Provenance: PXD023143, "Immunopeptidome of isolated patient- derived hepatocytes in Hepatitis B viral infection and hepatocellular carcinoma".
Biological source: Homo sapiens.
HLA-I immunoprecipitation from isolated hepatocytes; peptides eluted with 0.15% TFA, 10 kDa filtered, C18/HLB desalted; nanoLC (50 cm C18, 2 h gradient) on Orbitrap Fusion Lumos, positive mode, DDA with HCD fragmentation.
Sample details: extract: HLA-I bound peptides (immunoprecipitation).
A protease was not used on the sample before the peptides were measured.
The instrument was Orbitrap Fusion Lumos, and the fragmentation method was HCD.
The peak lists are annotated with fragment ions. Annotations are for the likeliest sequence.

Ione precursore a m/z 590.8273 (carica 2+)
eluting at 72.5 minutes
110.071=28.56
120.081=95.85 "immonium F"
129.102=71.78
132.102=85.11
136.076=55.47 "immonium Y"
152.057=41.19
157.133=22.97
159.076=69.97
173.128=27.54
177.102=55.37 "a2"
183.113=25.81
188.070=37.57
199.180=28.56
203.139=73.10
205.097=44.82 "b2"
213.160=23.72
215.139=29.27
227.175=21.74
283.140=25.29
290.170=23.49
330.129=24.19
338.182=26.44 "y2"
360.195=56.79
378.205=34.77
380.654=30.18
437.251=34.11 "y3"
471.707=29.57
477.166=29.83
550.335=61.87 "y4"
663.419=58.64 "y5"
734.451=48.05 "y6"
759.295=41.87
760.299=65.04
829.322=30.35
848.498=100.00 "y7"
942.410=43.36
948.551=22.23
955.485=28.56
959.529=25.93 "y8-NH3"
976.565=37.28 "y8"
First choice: GFQNALIVRY, probability 99%
Mods: none
Calculated mass: 1179.6400 Da
Bonds covered: 7 of 9
Protein's organism: Bos taurus
Stretches of unproven order: G1-F2, R9-Y10